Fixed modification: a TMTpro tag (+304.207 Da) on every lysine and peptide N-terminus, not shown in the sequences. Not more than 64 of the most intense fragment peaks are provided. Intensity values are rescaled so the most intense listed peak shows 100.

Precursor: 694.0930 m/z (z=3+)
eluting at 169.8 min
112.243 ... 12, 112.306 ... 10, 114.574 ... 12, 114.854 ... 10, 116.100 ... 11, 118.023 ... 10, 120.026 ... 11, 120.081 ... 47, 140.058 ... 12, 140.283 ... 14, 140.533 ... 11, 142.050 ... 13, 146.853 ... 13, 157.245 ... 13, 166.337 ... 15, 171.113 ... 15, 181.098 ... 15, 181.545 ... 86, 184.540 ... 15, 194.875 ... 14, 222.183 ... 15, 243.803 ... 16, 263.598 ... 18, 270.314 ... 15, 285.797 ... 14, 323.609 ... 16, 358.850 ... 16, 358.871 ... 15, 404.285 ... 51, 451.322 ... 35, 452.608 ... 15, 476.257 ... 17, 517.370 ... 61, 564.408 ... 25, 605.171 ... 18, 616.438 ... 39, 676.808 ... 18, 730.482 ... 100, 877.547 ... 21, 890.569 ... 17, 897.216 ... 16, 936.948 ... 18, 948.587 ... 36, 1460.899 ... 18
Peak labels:
mz,ion
730.482,b(4)
517.370,b(2)
404.285,b(1)
120.081,immonium F
616.438,b(3)
948.587,b(6)
451.322,y(1)
564.408,y(2)
877.547,b(5)
Peptide: VIVNFAPTIQEIK [firm, 99%]
Calculated monoisotopic mass: 2079.2589 Da; Backbone bonds with an ion: 8 of 12; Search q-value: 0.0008; Protein match: Neuronal growth regulator 1 (Negr1, Q80Z24); Organism: Mus musculus; Measured neutral mass: 2079.257 Da; Order taken from the database: P7-E11

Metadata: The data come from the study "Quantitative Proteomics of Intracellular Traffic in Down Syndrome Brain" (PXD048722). The sample comes from Mus musculus. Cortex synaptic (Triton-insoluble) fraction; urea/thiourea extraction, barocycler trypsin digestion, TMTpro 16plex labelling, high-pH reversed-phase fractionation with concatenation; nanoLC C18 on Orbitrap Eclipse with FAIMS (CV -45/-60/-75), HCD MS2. Conditions of this sample: strain: Ts65Dn x B6C3F1 offspring; material: cerebral cortex synaptic fraction; extract: Triton-insoluble synaptic fraction. enzyme=trypsin.